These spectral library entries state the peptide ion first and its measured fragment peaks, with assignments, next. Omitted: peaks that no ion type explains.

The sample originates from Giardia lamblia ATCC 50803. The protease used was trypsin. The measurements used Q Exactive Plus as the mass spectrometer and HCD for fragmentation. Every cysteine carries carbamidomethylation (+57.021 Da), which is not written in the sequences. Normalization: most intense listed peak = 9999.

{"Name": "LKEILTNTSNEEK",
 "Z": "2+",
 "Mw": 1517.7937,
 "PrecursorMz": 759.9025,
 "mz": [129.102, 130.087, 147.113, 215.139, 242.186, 258.144, 276.154, 353.217, 371.230, 484.313, 597.397, 606.271, 703.360, 751.394, 821.362, 922.411, 1035.494, 1148.585, 1259.600, 1277.626],
 "rel_int": [9999, 864, 1565, 546, 2573, 781, 612, 617, 2270, 1012, 502, 594, 923, 524, 950, 3134, 2912, 1896, 610, 3632],
 "assignment": ["y1-H2O", "y1-NH3", "y1", "int(LT)", "b2", "y2-H2O", "y2", "b3-H2O", "b3", "b4", "b5", "y5", "y12(2+)", "prec-NH3(2+)", "y7", "y8", "y9", "y10", "y11-H2O", "y11"]}
P(correct): 99%

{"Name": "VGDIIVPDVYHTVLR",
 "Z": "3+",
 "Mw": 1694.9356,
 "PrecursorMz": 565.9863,
 "mz": [157.097, 272.124, 286.140, 312.155, 342.202, 357.213, 385.207, 444.258, 488.318, 541.293, 550.298, 599.832, 625.376, 788.442, 887.513, 1002.531, 1099.588],
 "rel_int": [1162, 5327, 1994, 1589, 792, 2204, 1111, 876, 954, 1016, 9999, 2247, 1767, 1806, 992, 820, 6508],
 "assignment": ["b2", "b3", "int(GDI)", "int(VPD)", "int(DII)", "a4", "b4", "y7(2+)", "y4", "y9-H2O(2+)", "y9(2+)", "y10(2+)", "y5", "y6", "y7", "y8", "y9"]}
P(correct): 99%